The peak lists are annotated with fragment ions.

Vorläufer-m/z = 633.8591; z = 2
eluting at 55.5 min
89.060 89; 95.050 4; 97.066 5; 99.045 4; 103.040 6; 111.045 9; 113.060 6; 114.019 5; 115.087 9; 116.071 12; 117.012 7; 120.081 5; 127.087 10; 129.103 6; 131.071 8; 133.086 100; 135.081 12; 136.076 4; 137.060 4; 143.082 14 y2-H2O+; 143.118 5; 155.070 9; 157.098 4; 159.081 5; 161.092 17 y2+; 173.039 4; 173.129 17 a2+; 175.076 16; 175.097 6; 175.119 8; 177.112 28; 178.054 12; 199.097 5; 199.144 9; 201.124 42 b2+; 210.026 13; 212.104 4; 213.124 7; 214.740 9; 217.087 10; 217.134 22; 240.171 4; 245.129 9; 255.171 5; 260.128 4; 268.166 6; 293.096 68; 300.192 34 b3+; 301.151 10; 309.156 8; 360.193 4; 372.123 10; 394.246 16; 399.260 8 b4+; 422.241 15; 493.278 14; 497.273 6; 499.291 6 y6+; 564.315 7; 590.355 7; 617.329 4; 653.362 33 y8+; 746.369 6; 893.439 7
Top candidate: SLVVSQPGPGIAAA, probability 75% or another sequence or form, probability 25%

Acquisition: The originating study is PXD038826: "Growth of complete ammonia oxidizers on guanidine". Organism: Candidatus Nitrospira inopinata. The protein sample was treated with trypsin for digestion. Spectra were acquired by HCD fragmentation; the instrument was Q Exactive HF.